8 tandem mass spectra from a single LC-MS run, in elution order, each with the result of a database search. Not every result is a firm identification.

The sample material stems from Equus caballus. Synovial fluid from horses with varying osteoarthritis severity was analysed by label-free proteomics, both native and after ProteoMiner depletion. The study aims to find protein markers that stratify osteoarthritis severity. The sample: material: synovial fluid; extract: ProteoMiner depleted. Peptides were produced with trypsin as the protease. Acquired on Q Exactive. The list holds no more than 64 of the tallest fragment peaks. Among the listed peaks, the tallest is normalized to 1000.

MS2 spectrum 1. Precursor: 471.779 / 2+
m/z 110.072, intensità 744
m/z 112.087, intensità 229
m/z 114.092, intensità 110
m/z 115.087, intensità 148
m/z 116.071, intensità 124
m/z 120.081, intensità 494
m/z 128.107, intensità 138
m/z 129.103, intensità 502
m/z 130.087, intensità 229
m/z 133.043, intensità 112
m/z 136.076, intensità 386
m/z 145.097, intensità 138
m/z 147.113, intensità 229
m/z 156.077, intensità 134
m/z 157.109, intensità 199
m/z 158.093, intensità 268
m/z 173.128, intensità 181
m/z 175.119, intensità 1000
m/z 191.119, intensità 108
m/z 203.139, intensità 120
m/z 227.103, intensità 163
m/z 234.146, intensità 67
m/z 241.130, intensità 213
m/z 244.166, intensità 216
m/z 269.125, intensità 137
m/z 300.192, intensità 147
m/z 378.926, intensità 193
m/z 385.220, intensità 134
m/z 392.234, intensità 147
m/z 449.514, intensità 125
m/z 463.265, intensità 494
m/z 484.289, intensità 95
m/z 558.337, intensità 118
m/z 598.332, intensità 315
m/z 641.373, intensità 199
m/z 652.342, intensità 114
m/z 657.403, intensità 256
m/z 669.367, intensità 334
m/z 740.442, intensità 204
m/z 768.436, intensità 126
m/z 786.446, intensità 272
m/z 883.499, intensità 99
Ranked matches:
1) REVVNAVR | 0.99
Monoisotopic mass: 941.5407 Da
Protein's organism: Equus caballus
Neutral mass: 941.543 Da
Stretches of unproven order: none
Assigned peaks:
m/z 110.072, intensità 744 <?>
m/z 112.087, intensità 229 <immonium R-NH3>
m/z 114.092, intensità 110 <?>
m/z 115.087, intensità 148 <?>
m/z 116.071, intensità 124 <?>
m/z 120.081, intensità 494 <?>
m/z 128.107, intensità 138 <?>
m/z 129.103, intensità 502 <?>
m/z 130.087, intensità 229 <?>
m/z 133.043, intensità 112 <?>
m/z 136.076, intensità 386 <?>
m/z 145.097, intensità 138 <?>
m/z 147.113, intensità 229 <?>
m/z 156.077, intensità 134 <?>
m/z 157.109, intensità 199 <y1-H2O>
m/z 158.093, intensità 268 <y1-NH3>
m/z 173.128, intensità 181 <?>
m/z 175.119, intensità 1000 <y1>
m/z 191.119, intensità 108 <?>
m/z 203.139, intensità 120 <?>
m/z 227.103, intensità 163 <?>
m/z 234.146, intensità 67 <?>
m/z 241.130, intensità 213 <?>
m/z 244.166, intensità 216 <?>
m/z 269.125, intensità 137 <b2-NH3>
m/z 300.192, intensità 147 <?>
m/z 378.926, intensità 193 <?>
m/z 385.220, intensità 134 <b3>
m/z 392.234, intensità 147 <?>
m/z 449.514, intensità 125 <?>
m/z 463.265, intensità 494 <p-NH3²⁺>
m/z 484.289, intensità 95 <b4>
m/z 558.337, intensità 118 <y5>
m/z 598.332, intensità 315 <b5>
m/z 641.373, intensità 199 <a6>
m/z 652.342, intensità 114 <b6-NH3>
m/z 657.403, intensità 256 <y6>
m/z 669.367, intensità 334 <b6>
m/z 740.442, intensità 204 <a7>
m/z 768.436, intensità 126 <b7>
m/z 786.446, intensità 272 <y7>
m/z 883.499, intensità 99 <?>

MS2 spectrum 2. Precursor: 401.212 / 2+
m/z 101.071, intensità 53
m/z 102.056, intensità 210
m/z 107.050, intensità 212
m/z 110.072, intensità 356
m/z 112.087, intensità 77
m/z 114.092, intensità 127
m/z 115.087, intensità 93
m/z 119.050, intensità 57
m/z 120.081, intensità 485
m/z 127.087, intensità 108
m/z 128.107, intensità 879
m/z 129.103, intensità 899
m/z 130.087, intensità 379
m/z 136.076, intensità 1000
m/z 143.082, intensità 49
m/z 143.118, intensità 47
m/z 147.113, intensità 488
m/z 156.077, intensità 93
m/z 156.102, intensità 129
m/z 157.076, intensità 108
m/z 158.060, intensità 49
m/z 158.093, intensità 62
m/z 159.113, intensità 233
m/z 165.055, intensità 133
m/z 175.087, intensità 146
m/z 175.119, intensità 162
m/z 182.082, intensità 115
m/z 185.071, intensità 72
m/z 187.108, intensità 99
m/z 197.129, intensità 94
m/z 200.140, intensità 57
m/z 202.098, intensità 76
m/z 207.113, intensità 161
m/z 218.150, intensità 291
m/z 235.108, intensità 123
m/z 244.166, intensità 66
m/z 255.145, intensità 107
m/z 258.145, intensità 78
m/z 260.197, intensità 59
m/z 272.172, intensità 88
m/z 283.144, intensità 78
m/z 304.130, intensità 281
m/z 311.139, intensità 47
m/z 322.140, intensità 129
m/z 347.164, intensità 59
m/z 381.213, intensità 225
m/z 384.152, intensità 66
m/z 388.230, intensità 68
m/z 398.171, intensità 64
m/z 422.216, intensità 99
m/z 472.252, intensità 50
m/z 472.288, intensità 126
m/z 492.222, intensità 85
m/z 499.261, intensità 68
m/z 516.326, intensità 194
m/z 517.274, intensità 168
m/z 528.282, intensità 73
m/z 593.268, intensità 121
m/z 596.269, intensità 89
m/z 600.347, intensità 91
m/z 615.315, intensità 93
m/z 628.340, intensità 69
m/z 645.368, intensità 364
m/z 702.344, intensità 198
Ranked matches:
1) VSSFYAK | 0.99
Monoisotopic mass: 800.4069 Da
Protein's organism: Equus caballus
Neutral mass: 800.409 Da
Stretches of unproven order: none
Assigned peaks:
m/z 101.071, intensità 53 <?>
m/z 102.056, intensità 210 <?>
m/z 107.050, intensità 212 <?>
m/z 110.072, intensità 356 <?>
m/z 112.087, intensità 77 <?>
m/z 114.092, intensità 127 <?>
m/z 115.087, intensità 93 <?>
m/z 119.050, intensità 57 <?>
m/z 120.081, intensità 485 <immonium F>
m/z 127.087, intensità 108 <?>
m/z 128.107, intensità 879 <?>
m/z 129.103, intensità 899 <y1-H2O>
m/z 130.087, intensità 379 <y1-NH3>
m/z 136.076, intensità 1000 <immonium Y>
m/z 143.082, intensità 49 <?>
m/z 143.118, intensità 47 <?>
m/z 147.113, intensità 488 <y1>
m/z 156.077, intensità 93 <?>
m/z 156.102, intensità 129 <?>
m/z 157.076, intensità 108 <?>
m/z 158.060, intensità 49 <?>
m/z 158.093, intensità 62 <?>
m/z 159.113, intensità 233 <a2>
m/z 165.055, intensità 133 <?>
m/z 175.087, intensità 146 <?>
m/z 175.119, intensità 162 <?>
m/z 182.082, intensità 115 <?>
m/z 185.071, intensità 72 <?>
m/z 187.108, intensità 99 <b2>
m/z 197.129, intensità 94 <?>
m/z 200.140, intensità 57 <y2-H2O>
m/z 202.098, intensità 76 <?>
m/z 207.113, intensità 161 <?>
m/z 218.150, intensità 291 <y2>
m/z 235.108, intensità 123 <?>
m/z 244.166, intensità 66 <?>
m/z 255.145, intensità 107 <?>
m/z 258.145, intensità 78 <?>
m/z 260.197, intensità 59 <?>
m/z 272.172, intensità 88 <?>
m/z 283.144, intensità 78 <?>
m/z 304.130, intensità 281 <int SSF-H2O>
m/z 311.139, intensità 47 <?>
m/z 322.140, intensità 129 <int SSF>
m/z 347.164, intensità 59 <?>
m/z 381.213, intensità 225 <y3>
m/z 384.152, intensità 66 <?>
m/z 388.230, intensità 68 <?>
m/z 398.171, intensità 64 <int SFY>
m/z 422.216, intensità 99 <?>
m/z 472.252, intensità 50 <?>
m/z 472.288, intensità 126 <?>
m/z 492.222, intensità 85 <?>
m/z 499.261, intensità 68 <?>
m/z 516.326, intensità 194 <?>
m/z 517.274, intensità 168 <?>
m/z 528.282, intensità 73 <y4>
m/z 593.268, intensità 121 <?>
m/z 596.269, intensità 89 <?>
m/z 600.347, intensità 91 <?>
m/z 615.315, intensità 93 <y5>
m/z 628.340, intensità 69 <?>
m/z 645.368, intensità 364 <?>
m/z 702.344, intensità 198 <y6>

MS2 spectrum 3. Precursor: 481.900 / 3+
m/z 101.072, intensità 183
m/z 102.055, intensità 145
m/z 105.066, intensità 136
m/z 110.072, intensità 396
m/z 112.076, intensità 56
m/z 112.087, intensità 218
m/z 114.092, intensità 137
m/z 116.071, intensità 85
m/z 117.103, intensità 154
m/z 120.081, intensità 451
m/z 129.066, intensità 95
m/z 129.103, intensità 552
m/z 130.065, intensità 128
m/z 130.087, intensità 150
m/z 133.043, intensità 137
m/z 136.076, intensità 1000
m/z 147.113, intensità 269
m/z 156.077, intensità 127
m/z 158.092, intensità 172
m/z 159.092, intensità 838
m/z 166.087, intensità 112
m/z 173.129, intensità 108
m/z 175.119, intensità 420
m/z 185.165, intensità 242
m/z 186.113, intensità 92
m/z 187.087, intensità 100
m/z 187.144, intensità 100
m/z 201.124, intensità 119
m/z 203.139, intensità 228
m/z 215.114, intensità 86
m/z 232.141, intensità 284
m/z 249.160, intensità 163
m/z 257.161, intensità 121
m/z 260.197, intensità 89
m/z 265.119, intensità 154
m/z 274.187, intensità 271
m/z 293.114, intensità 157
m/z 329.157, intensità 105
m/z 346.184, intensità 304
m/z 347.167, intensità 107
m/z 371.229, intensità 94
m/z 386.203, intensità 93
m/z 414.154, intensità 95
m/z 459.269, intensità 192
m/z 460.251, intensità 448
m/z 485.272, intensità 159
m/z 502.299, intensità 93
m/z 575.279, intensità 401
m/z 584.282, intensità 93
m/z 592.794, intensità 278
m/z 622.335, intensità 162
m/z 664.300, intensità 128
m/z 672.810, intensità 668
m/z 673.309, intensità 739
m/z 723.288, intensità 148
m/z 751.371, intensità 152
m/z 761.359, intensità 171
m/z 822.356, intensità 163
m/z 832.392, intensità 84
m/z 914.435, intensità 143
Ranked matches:
1) VC[Carbamidomethyl]NRYEYLNGR | 0.99
Monoisotopic mass: 1442.6725 Da
Protein's organism: Equus caballus
Neutral mass: 1442.678 Da
Stretches of unproven order: N3-R4
Assigned peaks:
m/z 101.072, intensità 183 <?>
m/z 102.055, intensità 145 <immonium E>
m/z 105.066, intensità 136 <?>
m/z 110.072, intensità 396 <?>
m/z 112.076, intensità 56 <?>
m/z 112.087, intensità 218 <immonium R-NH3>
m/z 114.092, intensità 137 <?>
m/z 116.071, intensità 85 <?>
m/z 117.103, intensità 154 <?>
m/z 120.081, intensità 451 <?>
m/z 129.066, intensità 95 <?>
m/z 129.103, intensità 552 <?>
m/z 130.065, intensità 128 <?>
m/z 130.087, intensità 150 <?>
m/z 133.043, intensità 137 <immonium C(cam)>
m/z 136.076, intensità 1000 <immonium Y>
m/z 147.113, intensità 269 <?>
m/z 156.077, intensità 127 <?>
m/z 158.092, intensità 172 <y1-NH3>
m/z 159.092, intensità 838 <?>
m/z 166.087, intensità 112 <?>
m/z 173.129, intensità 108 <?>
m/z 175.119, intensità 420 <y1>
m/z 185.165, intensità 242 <?>
m/z 186.113, intensità 92 <?>
m/z 187.087, intensità 100 <?>
m/z 187.144, intensità 100 <?>
m/z 201.124, intensità 119 <?>
m/z 203.139, intensità 228 <?>
m/z 215.114, intensità 86 <y2-NH3>
m/z 232.141, intensità 284 <y2>
m/z 249.160, intensità 163 <?>
m/z 257.161, intensità 121 <?>
m/z 260.197, intensità 89 <?>
m/z 265.119, intensità 154 <?>
m/z 274.187, intensità 271 <?>
m/z 293.114, intensità 157 <?>
m/z 329.157, intensità 105 <y3-NH3>
m/z 346.184, intensità 304 <y3>
m/z 347.167, intensità 107 <?>
m/z 371.229, intensità 94 <?>
m/z 386.203, intensità 93 <?>
m/z 414.154, intensità 95 <?>
m/z 459.269, intensità 192 <y4>
m/z 460.251, intensità 448 <?>
m/z 485.272, intensità 159 <?>
m/z 502.299, intensità 93 <?>
m/z 575.279, intensità 401 <?>
m/z 584.282, intensità 93 <y9-NH3²⁺>
m/z 592.794, intensità 278 <y9²⁺>
m/z 622.335, intensità 162 <y5>
m/z 664.300, intensità 128 <y10-NH3²⁺>
m/z 672.810, intensità 668 <y10²⁺>
m/z 673.309, intensità 739 <y10²⁺+i>
m/z 723.288, intensità 148 <?>
m/z 751.371, intensità 152 <y6>
m/z 761.359, intensità 171 <?>
m/z 822.356, intensità 163 <b6>
m/z 832.392, intensità 84 <?>
m/z 914.435, intensità 143 <y7>

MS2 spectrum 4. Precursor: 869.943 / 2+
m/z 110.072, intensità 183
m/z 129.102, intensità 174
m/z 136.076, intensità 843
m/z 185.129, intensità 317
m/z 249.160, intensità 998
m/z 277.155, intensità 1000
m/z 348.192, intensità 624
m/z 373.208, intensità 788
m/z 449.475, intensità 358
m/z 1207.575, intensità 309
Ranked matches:
1) YIAIASTTVETSEPEK | 0.90
Monoisotopic mass: 1737.8673 Da
Protein's organism: Equus caballus
Neutral mass: 1737.871 Da
Stretches of unproven order: Y1-I2, I4-A5, S6-E13, P14-K16
Assigned peaks:
m/z 110.072, intensità 183 <?>
m/z 129.102, intensità 174 <y1-H2O>
m/z 136.076, intensità 843 <immonium Y>
m/z 185.129, intensità 317 <int IA>
m/z 249.160, intensità 998 <a2>
m/z 277.155, intensità 1000 <b2>
m/z 348.192, intensità 624 <b3>
m/z 373.208, intensità 788 <y3>
m/z 449.475, intensità 358 <?>
m/z 1207.575, intensità 309 <y11>

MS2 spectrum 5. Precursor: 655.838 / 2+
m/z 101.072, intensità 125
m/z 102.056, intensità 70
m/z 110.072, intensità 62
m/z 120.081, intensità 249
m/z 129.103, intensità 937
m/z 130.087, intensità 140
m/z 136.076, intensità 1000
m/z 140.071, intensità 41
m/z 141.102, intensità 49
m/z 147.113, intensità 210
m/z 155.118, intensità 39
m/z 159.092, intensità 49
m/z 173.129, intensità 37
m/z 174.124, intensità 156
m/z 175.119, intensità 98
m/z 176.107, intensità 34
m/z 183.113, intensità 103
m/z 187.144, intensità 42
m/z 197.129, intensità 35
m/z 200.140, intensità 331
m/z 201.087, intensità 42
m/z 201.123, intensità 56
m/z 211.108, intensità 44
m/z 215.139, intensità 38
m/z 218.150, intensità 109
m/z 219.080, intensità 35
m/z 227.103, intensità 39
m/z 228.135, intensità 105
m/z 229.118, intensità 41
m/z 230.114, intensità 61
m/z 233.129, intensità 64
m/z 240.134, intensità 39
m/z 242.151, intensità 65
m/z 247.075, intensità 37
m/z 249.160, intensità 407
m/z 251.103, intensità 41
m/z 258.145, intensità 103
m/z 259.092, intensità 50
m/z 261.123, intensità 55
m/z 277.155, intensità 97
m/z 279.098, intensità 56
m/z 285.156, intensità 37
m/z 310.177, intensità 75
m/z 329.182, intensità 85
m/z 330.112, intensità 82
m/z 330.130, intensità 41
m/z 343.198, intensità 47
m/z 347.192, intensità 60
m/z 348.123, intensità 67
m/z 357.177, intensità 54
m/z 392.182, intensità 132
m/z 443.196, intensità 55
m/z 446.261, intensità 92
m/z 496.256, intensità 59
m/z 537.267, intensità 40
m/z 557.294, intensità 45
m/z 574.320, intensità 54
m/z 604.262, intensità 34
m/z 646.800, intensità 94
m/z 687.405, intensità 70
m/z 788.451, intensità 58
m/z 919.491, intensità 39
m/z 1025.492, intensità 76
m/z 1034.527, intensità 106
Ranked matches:
1) LYDMTIQVEAK | 0.99
Monoisotopic mass: 1309.6588 Da
Protein's organism: Equus caballus
Neutral mass: 1309.661 Da
Stretches of unproven order: L1-Y2
Assigned peaks:
m/z 101.072, intensità 125 <immonium Q>
m/z 102.056, intensità 70 <immonium E>
m/z 110.072, intensità 62 <?>
m/z 120.081, intensità 249 <?>
m/z 129.103, intensità 937 <y1-H2O>
m/z 130.087, intensità 140 <y1-NH3>
m/z 136.076, intensità 1000 <immonium Y>
m/z 140.071, intensità 41 <?>
m/z 141.102, intensità 49 <?>
m/z 147.113, intensità 210 <y1>
m/z 155.118, intensità 39 <?>
m/z 159.092, intensità 49 <?>
m/z 173.129, intensità 37 <?>
m/z 174.124, intensità 156 <?>
m/z 175.119, intensità 98 <?>
m/z 176.107, intensità 34 <?>
m/z 183.113, intensità 103 <?>
m/z 187.144, intensità 42 <int TI-CO>
m/z 197.129, intensità 35 <int TI-H2O>
m/z 200.140, intensità 331 <y2-H2O>
m/z 201.087, intensità 42 <int EA>
m/z 201.123, intensità 56 <y2-NH3>
m/z 211.108, intensità 44 <int VE-H2O>
m/z 215.139, intensità 38 <int TI>
m/z 218.150, intensità 109 <y2>
m/z 219.080, intensità 35 <int DM-CO>
m/z 227.103, intensità 39 <?>
m/z 228.135, intensità 105 <int QV>
m/z 229.118, intensità 41 <int VE>
m/z 230.114, intensità 61 <?>
m/z 233.129, intensità 64 <?>
m/z 240.134, intensità 39 <?>
m/z 242.151, intensità 65 <int IQ>
m/z 247.075, intensità 37 <int DM>
m/z 249.160, intensità 407 <a2>
m/z 251.103, intensità 41 <int YD-CO>
m/z 258.145, intensità 103 <?>
m/z 259.092, intensità 50 <?>
m/z 261.123, intensità 55 <?>
m/z 277.155, intensità 97 <b2>
m/z 279.098, intensità 56 <int YD>
m/z 285.156, intensità 37 <?>
m/z 310.177, intensità 75 <?>
m/z 329.182, intensità 85 <y3-H2O>
m/z 330.112, intensità 82 <int DMT-H2O>
m/z 330.130, intensità 41 <?>
m/z 343.198, intensità 47 <int TIQ>
m/z 347.192, intensità 60 <y3>
m/z 348.123, intensità 67 <int DMT>
m/z 357.177, intensità 54 <int QVE>
m/z 392.182, intensità 132 <b3>
m/z 443.196, intensità 55 <?>
m/z 446.261, intensità 92 <y4>
m/z 496.256, intensità 59 <?>
m/z 537.267, intensità 40 <?>
m/z 557.294, intensità 45 <y5-NH3>
m/z 574.320, intensità 54 <y5>
m/z 604.262, intensità 34 <?>
m/z 646.800, intensità 94 <?>
m/z 687.405, intensità 70 <y6>
m/z 788.451, intensità 58 <y7>
m/z 919.491, intensità 39 <y8>
m/z 1025.492, intensità 76 <?>
m/z 1034.527, intensità 106 <y9>

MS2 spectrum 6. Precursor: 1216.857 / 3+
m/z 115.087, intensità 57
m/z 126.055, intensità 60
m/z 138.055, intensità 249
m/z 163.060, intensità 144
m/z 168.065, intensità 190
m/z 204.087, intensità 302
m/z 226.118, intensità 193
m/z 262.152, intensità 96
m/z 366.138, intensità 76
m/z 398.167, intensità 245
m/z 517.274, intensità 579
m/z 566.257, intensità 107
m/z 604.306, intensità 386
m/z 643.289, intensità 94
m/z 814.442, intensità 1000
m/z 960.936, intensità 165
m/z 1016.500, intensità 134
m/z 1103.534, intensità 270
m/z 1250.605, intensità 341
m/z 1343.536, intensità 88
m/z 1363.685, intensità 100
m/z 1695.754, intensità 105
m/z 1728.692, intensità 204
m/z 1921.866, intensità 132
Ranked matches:
1) LDAHEGGGTTC[Carbamidomethyl]AGDGEAEPQGDC[Carbamidomethyl]IFSSDPISPSASR | 0.90
Monoisotopic mass: 3647.5376 Da
Protein's organism: Equus caballus
Neutral mass: 3647.549 Da
Stretches of unproven order: L1-E5, G6-E18, P19-Q20, G21-C23, S27-D28, P29-I30, P32-A34, S35-R36
Assigned peaks:
m/z 115.087, intensità 57 <?>
m/z 126.055, intensità 60 <?>
m/z 138.055, intensità 249 <?>
m/z 163.060, intensità 144 <?>
m/z 168.065, intensità 190 <?>
m/z 204.087, intensità 302 <?>
m/z 226.118, intensità 193 <int PQ>
m/z 262.152, intensità 96 <y2>
m/z 366.138, intensità 76 <?>
m/z 398.167, intensità 245 <int PQGD>
m/z 517.274, intensità 579 <y5>
m/z 566.257, intensità 107 <b5>
m/z 604.306, intensità 386 <y6>
m/z 643.289, intensità 94 <?>
m/z 814.442, intensità 1000 <y8>
m/z 960.936, intensità 165 <y18²⁺>
m/z 1016.500, intensità 134 <y10>
m/z 1103.534, intensità 270 <y11>
m/z 1250.605, intensità 341 <y12>
m/z 1343.536, intensità 88 <?>
m/z 1363.685, intensità 100 <y13>
m/z 1695.754, intensità 105 <y16>
m/z 1728.692, intensità 204 <b18>
m/z 1921.866, intensità 132 <?>

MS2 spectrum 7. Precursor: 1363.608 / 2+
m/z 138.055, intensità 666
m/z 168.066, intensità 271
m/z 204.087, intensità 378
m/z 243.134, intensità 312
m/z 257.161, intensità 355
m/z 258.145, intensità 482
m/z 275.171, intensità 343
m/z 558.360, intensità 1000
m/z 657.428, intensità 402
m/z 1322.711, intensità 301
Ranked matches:
1) LEEEDEDQDDGESGC[Carbamidomethyl]TFLVGLIQK | 0.60
2) anything else | 0.40
Neutral mass: 2725.201 Da
Assigned peaks:
m/z 138.055, intensità 666 <?>
m/z 168.066, intensità 271 <?>
m/z 204.087, intensità 378 <?>
m/z 243.134, intensità 312 <b2>
m/z 257.161, intensità 355 <y2-H2O>
m/z 258.145, intensità 482 <y2-NH3>
m/z 275.171, intensità 343 <y2>
m/z 558.360, intensità 1000 <y5>
m/z 657.428, intensità 402 <y6>
m/z 1322.711, intensità 301 <y12>

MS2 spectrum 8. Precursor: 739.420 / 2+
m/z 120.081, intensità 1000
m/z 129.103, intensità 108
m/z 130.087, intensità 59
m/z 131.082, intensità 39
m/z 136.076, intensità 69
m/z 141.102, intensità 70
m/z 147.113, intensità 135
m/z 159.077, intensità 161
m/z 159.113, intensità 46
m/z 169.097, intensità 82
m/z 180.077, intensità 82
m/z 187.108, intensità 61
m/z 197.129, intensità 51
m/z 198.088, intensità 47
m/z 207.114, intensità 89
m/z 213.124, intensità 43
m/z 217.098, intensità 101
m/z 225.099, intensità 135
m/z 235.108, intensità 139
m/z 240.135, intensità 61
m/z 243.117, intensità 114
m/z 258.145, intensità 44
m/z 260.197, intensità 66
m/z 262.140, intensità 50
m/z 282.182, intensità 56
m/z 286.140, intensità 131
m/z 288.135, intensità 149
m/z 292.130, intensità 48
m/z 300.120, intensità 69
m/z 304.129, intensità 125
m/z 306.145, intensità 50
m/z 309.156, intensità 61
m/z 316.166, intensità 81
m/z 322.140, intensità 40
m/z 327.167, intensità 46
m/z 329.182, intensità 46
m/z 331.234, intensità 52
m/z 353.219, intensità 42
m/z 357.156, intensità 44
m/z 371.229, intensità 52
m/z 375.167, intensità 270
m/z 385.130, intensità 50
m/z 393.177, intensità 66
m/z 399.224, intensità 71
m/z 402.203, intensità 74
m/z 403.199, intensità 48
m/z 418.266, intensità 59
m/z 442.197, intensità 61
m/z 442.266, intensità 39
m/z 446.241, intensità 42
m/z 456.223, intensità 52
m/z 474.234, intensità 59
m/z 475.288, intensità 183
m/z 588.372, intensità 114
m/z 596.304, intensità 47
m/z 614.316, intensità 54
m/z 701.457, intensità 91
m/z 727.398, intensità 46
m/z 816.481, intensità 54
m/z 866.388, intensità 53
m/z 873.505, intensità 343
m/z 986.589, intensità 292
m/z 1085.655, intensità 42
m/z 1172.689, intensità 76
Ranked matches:
1) ASFSVLGDILGSAIK | 0.99
Monoisotopic mass: 1476.8188 Da
Protein's organism: Equus caballus
Neutral mass: 1476.825 Da
Stretches of unproven order: A1-S2
Assigned peaks:
m/z 120.081, intensità 1000 <immonium F>
m/z 129.103, intensità 108 <y1-H2O>
m/z 130.087, intensità 59 <y1-NH3>
m/z 131.082, intensità 39 <a2>
m/z 136.076, intensità 69 <?>
m/z 141.102, intensità 70 <?>
m/z 147.113, intensità 135 <y1>
m/z 159.077, intensità 161 <b2>
m/z 159.113, intensità 46 <int SV-CO>
m/z 169.097, intensità 82 <int SV-H2O>
m/z 180.077, intensità 82 <?>
m/z 187.108, intensità 61 <int SV>
m/z 197.129, intensità 51 <?>
m/z 198.088, intensità 47 <?>
m/z 207.114, intensità 89 <int SF-CO>
m/z 213.124, intensità 43 <?>
m/z 217.098, intensità 101 <int SF-H2O>
m/z 225.099, intensità 135 <?>
m/z 235.108, intensità 139 <int SF>
m/z 240.135, intensità 61 <int LGS-H2O>
m/z 243.117, intensità 114 <?>
m/z 258.145, intensità 44 <int LGS>
m/z 260.197, intensità 66 <y2>
m/z 262.140, intensità 50 <?>
m/z 282.182, intensità 56 <?>
m/z 286.140, intensità 131 <int LGD>
m/z 288.135, intensità 149 <b3-H2O>
m/z 292.130, intensità 48 <?>
m/z 300.120, intensità 69 <?>
m/z 304.129, intensità 125 <int SFS-H2O>
m/z 306.145, intensità 50 <b3>
m/z 309.156, intensità 61 <?>
m/z 316.166, intensità 81 <?>
m/z 322.140, intensità 40 <int SFS>
m/z 327.167, intensità 46 <?>
m/z 329.182, intensità 46 <int LGSA>
m/z 331.234, intensità 52 <y3>
m/z 353.219, intensità 42 <?>
m/z 357.156, intensità 44 <?>
m/z 371.229, intensità 52 <int ILGS>
m/z 375.167, intensità 270 <b4-H2O>
m/z 385.130, intensità 50 <?>
m/z 393.177, intensità 66 <b4>
m/z 399.224, intensità 71 <int LGDI>
m/z 402.203, intensità 74 <?>
m/z 403.199, intensità 48 <?>
m/z 418.266, intensità 59 <y4>
m/z 442.197, intensità 61 <?>
m/z 442.266, intensità 39 <?>
m/z 446.241, intensità 42 <?>
m/z 456.223, intensità 52 <?>
m/z 474.234, intensità 59 <b5-H2O>
m/z 475.288, intensità 183 <y5>
m/z 588.372, intensità 114 <y6>
m/z 596.304, intensità 47 <?>
m/z 614.316, intensità 54 <?>
m/z 701.457, intensità 91 <y7>
m/z 727.398, intensità 46 <?>
m/z 816.481, intensità 54 <y8>
m/z 866.388, intensità 53 <?>
m/z 873.505, intensità 343 <y9>
m/z 986.589, intensità 292 <y10>
m/z 1085.655, intensità 42 <y11>
m/z 1172.689, intensità 76 <y12>